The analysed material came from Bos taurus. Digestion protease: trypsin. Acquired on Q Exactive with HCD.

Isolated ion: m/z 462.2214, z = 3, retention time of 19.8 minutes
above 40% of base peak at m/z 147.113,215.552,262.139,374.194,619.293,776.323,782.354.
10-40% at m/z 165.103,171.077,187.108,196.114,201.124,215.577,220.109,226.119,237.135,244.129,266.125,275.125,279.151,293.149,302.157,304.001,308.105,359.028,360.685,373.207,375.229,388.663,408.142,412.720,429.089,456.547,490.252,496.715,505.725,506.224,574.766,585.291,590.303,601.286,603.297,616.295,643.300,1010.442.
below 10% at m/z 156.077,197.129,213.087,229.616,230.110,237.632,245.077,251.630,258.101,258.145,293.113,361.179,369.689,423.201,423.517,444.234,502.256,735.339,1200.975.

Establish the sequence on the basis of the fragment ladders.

From precursor m/z 462.2214 and charge 3+, the neutral mass comes to 1383.642 Da.

y ladder as read from the C-terminus, with water plus a proton (19.018) as the base:
y1 147.113: +128.095 = K
y2 262.139: +115.026 = D
y3 375.229: +113.090 = L/I
y4 490.252: +115.023 = D
y5 619.293: +129.041 = E
y6 782.354: +163.061 = Y
From the end of the y ladder to the whole peptide (MH+): 602.30 = an unassigned stretch

The b series goes from the N-terminus, and its starting value is a proton (1.007):
b2 237.135: +236.128 = a gap consistent with H + V
b3 374.194: +137.059 = H
b4 502.256: +128.062 = Q
b5 603.297: +101.041 = T
b 1010.442: +407.145 = an unassigned stretch
Step from the final b ion to the whole peptide (MH+ - H2O): 356.20 = an unassigned stretch

Combined: <gap 236.128>HQTYEDLDK. These steps give only the mass of each gap. Any L could be I.

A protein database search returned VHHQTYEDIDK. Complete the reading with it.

- VH: calculated 236.127, observed 236.128
Total: 1383.642 Da calculated, 1383.642 Da from the precursor.

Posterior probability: 99%
Peak annotations: 147.11 -> y1, 619.29 -> y5, 262.14 -> y2, 374.19 -> b3, 782.35 -> y6, 490.25 -> y4, 375.23 -> y3, 601.29 -> y5-H2O, 603.30 -> b5, 275.13 -> int HH, 293.15 -> b5-H2O 2+, 237.14 -> b2, 585.29 -> b5-H2O, 408.14 -> int YED, 302.16 -> b5 2+, 456.55 -> p-NH3 3+, 266.13 -> int HQ, 496.72 -> b8-H2O 2+, 505.73 -> b8 2+, 643.30 -> y10 2+, 244.13 -> y2-H2O, 574.77 -> y9 2+, 1010.44 -> b8, 251.63 -> b4 2+, 502.26 -> b4, 293.11 -> int YE, 245.08 -> int ED